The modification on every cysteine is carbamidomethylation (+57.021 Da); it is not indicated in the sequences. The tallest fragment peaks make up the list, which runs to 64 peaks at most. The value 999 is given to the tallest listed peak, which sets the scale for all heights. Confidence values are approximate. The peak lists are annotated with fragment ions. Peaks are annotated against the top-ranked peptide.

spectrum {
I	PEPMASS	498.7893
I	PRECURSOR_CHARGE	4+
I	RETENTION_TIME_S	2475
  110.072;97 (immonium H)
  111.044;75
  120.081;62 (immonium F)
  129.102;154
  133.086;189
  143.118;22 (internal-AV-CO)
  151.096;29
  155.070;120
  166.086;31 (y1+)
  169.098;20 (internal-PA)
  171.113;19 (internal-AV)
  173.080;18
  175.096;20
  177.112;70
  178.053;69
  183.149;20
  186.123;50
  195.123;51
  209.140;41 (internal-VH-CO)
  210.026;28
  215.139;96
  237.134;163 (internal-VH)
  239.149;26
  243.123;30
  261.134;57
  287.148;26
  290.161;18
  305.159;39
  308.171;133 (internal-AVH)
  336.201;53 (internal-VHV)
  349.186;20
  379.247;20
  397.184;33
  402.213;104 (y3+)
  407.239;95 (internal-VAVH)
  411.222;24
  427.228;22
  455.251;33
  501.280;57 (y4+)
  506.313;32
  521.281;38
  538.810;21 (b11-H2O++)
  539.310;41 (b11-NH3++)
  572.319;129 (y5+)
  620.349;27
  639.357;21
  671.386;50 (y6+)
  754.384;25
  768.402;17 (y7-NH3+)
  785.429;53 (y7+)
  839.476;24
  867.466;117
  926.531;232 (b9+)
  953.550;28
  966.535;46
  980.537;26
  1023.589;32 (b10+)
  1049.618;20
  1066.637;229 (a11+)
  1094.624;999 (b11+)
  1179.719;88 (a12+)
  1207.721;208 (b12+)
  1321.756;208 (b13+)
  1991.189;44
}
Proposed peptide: KVLDAVRGSPAINVAVHVF (prob. 99%)
Modifications: none
Formula: C91H150N26O24
Error: -1.8 ppm
Explained intensity: 64%
Backbone bonds with an ion: 9 of 18
Protein's organism: Homo sapiens
Measured neutral mass: 1991.128 Da

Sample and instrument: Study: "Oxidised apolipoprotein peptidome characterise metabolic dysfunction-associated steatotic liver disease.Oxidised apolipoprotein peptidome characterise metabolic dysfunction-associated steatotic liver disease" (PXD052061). The sample comes from Homo sapiens. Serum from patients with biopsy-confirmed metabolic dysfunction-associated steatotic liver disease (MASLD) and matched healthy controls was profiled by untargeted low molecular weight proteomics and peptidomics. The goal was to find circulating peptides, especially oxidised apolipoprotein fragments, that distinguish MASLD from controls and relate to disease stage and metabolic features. Sample conditions: material: serum. No enzymatic digestion preceded the measurement of these peptides. What were the spectra measured on? Q Exactive.